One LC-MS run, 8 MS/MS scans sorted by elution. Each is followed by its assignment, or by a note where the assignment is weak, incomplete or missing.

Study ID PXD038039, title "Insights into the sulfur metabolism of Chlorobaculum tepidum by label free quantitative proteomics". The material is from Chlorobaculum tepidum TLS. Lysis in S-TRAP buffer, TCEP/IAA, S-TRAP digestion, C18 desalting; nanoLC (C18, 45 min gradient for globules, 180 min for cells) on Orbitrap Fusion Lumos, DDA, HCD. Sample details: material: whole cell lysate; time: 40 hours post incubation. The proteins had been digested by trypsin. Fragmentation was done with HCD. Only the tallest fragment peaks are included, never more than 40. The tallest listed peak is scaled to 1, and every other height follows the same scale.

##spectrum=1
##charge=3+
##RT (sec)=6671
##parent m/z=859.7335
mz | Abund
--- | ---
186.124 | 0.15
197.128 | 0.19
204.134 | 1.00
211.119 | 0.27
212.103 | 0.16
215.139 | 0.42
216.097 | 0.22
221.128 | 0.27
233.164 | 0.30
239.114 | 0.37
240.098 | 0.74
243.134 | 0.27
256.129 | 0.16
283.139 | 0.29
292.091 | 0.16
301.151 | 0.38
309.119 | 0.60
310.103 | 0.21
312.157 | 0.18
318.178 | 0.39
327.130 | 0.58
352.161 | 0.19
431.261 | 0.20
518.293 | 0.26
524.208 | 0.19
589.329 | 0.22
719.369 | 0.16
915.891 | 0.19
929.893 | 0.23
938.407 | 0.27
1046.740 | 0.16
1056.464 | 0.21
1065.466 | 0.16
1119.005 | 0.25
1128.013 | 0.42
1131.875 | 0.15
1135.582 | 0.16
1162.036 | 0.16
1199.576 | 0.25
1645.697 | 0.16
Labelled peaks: 204.134 [y2] | 318.178 [y3] | 431.261 [y4] | 518.293 [y5] | 589.329 [y6] | 186.124 [y2-H2O] | 301.151 [y3-NH3] | 239.114 [b2-H2O] | 240.098 [b2-NH3] | 327.130 [b3-NH3] | 1065.466 [b19-NH3++] | 215.139 [internal EI-CO] | 216.097 [internal QS] | 243.134 [internal EI]
Peptide: QQSAGSYSEMTQYREEIASLNGK (highly likely)
Molecular formula: C107H169N31O41S
Matched intensity: 47%

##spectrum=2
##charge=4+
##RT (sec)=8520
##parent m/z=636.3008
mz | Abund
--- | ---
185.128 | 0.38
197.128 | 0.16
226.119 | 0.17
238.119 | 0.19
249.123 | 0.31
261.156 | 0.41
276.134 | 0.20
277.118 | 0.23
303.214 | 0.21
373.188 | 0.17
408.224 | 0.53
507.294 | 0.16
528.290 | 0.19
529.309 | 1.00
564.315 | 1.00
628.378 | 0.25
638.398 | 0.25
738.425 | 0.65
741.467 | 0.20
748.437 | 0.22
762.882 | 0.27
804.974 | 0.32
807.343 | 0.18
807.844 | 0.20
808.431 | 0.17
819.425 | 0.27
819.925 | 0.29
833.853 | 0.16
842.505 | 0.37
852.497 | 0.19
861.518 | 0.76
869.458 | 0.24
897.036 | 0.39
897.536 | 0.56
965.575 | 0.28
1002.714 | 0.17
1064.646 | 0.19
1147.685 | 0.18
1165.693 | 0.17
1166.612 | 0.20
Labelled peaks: 261.156 [y2] | 408.224 [y3] | 507.294 [y4] | 564.315 [y5] | 748.437 [y7] | 1166.612 [y11] | 276.134 [b3] | 807.343 [b16-H2O++] | 807.844 [b16-H2O++ M+1]
Peptide: GAFESGMTSAHHYPGTYLAGVFNK (highly likely)
Molecular formula: C115H164N30O34S
Matched intensity: 25%

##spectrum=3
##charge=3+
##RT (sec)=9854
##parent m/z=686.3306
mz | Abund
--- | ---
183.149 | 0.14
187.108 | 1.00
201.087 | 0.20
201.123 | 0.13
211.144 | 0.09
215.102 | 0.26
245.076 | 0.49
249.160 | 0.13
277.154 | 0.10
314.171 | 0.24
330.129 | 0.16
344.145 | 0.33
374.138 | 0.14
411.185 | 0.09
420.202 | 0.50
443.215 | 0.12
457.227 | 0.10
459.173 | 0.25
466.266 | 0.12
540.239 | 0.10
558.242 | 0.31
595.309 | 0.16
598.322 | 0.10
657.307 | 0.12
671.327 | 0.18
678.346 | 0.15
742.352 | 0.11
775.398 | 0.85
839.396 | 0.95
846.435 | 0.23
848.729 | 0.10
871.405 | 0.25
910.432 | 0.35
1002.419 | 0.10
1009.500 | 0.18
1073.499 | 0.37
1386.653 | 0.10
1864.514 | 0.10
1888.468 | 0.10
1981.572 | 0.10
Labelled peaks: 466.266 [y4] | 595.309 [y5] | 839.396 [y7] | 420.202 [y7++] | 910.432 [y8] | 1073.499 [y9] | 1386.653 [y12] | 215.102 [b2] | 330.129 [b3] | 459.173 [b4] | 558.242 [b5] | 671.327 [b6] | 871.405 [b8] | 201.123 [y2-NH3] | 678.346 [y6-CH4SO] | 775.398 [y7-CH4SO] | 846.435 [y8-CH4SO] | 1009.500 [y9-CH4SO] | 187.108 [a2] | 201.087 [internal AE] | 245.076 [internal DE] | 249.160 [internal IY-CO] | 277.154 [internal IY] | 314.171 [internal IAE] | 344.145 [internal VDE] | 374.138 [internal PM[Oxidation]E] | 443.215 [internal VDEV] | 457.227 [internal DEVI]
Peptide: DVDEVIAEIYAPM[Oxidation]ETFAK (almost certain)
Molecular formula: C92H141N19O32S
Matched intensity: 87%

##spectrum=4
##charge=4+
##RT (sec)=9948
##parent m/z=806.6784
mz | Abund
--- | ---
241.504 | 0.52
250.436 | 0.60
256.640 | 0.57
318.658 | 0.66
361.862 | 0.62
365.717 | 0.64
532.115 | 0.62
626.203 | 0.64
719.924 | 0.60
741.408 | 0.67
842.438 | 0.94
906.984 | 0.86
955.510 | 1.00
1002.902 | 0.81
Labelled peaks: 842.438 [y7] | 741.408 [y13++] | 906.984 [y16++] | 955.510 [y17++]
Peptide: VGLIDADLYGPSIPTMVGLQNVKPEVQNQK (about even)

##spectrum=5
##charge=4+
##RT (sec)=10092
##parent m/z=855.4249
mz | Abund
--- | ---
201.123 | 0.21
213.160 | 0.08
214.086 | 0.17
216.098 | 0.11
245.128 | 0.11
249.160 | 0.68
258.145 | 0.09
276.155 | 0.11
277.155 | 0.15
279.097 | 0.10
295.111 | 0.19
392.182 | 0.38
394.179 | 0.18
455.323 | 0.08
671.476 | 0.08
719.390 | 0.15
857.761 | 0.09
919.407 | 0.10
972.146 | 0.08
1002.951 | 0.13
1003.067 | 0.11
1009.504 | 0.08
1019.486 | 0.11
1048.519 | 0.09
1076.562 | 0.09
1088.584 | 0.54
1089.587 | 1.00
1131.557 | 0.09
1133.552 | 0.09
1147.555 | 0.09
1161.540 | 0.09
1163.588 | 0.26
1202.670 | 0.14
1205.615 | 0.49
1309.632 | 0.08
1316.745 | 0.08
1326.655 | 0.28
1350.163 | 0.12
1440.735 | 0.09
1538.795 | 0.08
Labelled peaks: 276.155 [y2] | 719.390 [y6] | 1076.562 [y9] | 1163.588 [y10] | 1326.655 [y11] | 1538.795 [y13] | 1350.163 [y23++] | 972.146 [y25+++] | 277.155 [b2] | 392.182 [b3] | 1048.519 [b27+++] | 258.145 [y2-H2O] | 1309.632 [y11-NH3] | 249.160 [a2]
Peptide: LYDLSQELFSGRNPMEVLYSNDKTQTLEK (highly likely)
Molecular formula: C150H236N38O51S
Matched intensity: 36%

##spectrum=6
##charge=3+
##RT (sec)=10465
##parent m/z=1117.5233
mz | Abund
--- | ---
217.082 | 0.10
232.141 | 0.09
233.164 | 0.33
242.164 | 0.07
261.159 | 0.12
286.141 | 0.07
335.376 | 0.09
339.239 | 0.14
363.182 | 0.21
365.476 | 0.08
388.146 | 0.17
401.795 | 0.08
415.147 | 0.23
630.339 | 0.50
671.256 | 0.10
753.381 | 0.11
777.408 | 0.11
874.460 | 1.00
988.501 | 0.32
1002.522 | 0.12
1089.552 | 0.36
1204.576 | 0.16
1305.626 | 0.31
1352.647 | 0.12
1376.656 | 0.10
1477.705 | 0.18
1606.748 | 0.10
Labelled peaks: 232.141 [y2] | 363.182 [y3] | 630.339 [y6] | 777.408 [y7] | 874.460 [y8] | 988.501 [y9] | 1089.552 [y10] | 1204.576 [y11] | 1305.626 [y12] | 1376.656 [y13] | 1477.705 [y14] | 1606.748 [y15] | 261.159 [b2] | 233.164 [a2] | 217.082 [internal TD] | 339.239 [internal PLK] | 388.146 [internal NGTD] | 415.147 [internal DPSD]
Peptide: FLNGTDPSDDPLKSAWETATDTNPFPAVMGR (highly likely)
Molecular formula: C147H220N38O50S
Matched intensity: 84%

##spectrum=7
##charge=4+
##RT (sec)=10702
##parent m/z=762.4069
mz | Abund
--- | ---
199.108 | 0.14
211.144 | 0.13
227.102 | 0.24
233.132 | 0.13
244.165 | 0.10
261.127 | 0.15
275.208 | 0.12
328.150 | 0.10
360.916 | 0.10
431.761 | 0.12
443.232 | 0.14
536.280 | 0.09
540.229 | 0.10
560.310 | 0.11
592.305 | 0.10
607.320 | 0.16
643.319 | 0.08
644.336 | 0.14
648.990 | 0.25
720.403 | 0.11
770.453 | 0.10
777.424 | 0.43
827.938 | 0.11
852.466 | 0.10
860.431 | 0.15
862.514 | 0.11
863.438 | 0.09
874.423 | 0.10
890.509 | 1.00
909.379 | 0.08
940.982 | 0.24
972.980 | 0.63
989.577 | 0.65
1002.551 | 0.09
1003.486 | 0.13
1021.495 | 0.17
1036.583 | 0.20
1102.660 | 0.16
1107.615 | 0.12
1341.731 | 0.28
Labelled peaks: 275.208 [y2] | 852.466 [y7] | 1036.583 [y9] | 1107.615 [y10] | 1341.731 [y12] | 972.980 [y17++] | 648.990 [y17+++] | 607.320 [b6] | 720.403 [b7] | 777.424 [b8] | 890.509 [b9] | 989.577 [b10] | 1102.660 [b11] | 940.982 [y17-CH4SO++] | 862.514 [a9] | 199.108 [internal PE-CO] | 211.144 [internal LP] | 227.102 [internal PE] | 328.150 [internal PET]
Peptide: AGLLHDIGLVLPETEM[Oxidation]PHALAGMEFLKK (highly likely)
Molecular formula: C138H224N34O39S2
Matched intensity: 69%

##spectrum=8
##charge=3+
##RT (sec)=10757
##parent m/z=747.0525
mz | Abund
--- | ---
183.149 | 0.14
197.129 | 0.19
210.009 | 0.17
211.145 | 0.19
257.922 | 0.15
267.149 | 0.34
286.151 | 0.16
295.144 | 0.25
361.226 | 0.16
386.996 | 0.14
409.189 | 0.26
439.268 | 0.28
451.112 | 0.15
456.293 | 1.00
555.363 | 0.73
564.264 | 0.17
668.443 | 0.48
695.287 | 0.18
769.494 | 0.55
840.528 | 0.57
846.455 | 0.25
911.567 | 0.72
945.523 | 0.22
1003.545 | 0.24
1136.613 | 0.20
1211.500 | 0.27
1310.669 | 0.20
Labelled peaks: 456.293 [y4] | 555.363 [y5] | 668.443 [y6] | 769.494 [y7] | 840.528 [y8] | 911.567 [y9] | 295.144 [b2] | 409.189 [b3] | 439.268 [y4-NH3] | 1211.500 [b11-H2O] | 267.149 [a2] | 197.129 [internal VP]
Peptide: FFNAMAETSETVAATLVPAIR (highly likely)
Molecular formula: C100H159N25O31S
Matched intensity: 67%